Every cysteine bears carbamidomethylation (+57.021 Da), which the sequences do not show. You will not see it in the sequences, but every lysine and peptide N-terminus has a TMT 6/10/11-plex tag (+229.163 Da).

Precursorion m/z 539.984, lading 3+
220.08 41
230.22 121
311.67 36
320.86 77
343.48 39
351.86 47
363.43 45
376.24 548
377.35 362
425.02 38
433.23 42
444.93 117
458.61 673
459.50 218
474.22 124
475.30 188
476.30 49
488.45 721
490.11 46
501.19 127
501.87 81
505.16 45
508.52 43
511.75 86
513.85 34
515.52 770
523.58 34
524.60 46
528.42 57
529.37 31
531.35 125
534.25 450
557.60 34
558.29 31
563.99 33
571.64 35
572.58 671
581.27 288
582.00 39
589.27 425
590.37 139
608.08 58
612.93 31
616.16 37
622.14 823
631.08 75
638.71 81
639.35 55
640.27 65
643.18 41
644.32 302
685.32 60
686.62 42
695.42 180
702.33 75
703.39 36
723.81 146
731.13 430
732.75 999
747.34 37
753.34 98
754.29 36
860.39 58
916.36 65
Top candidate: DHSALYLNVK (confident)
PTMs: only the fixed ones
Formula: C68[13C]8H122N16[15N]2O20
Monoisotopic mass: 1616.9292 Da
Backbone bonds with an ion: 6 of 9
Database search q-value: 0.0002
From protein: Uncharacterized protein (PAPYR_1752, A0ABQ8UR89)
Residues: 66-75
Precursor neutral mass: 1616.930 Da
Assignments: 376.24 y1, 475.30 y2, 589.27 y3, 702.33 y4, 433.23 y5 2+, 640.27 b4, 753.34 b5, 916.36 b6, 458.61 b6 2+, 515.52 b7 2+, 572.58 b8 2+, 622.14 b9 2+, 534.25 parent-H2O 3+, 476.30 y2 M+1, 590.37 y3 M+1, 703.39 y4 M+1, 754.29 b5 M+1

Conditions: This one is from Paratrimastix pyriformis. Recorded for this sample: material: cells; tmt channels: differential centrifugation subcellular fractions (LOPIT). Proteolysis was carried out with trypsin. Fragment spectra were generated by CID and measured on Orbitrap Fusion. Fragment m/z values are accurate only to about 0.5.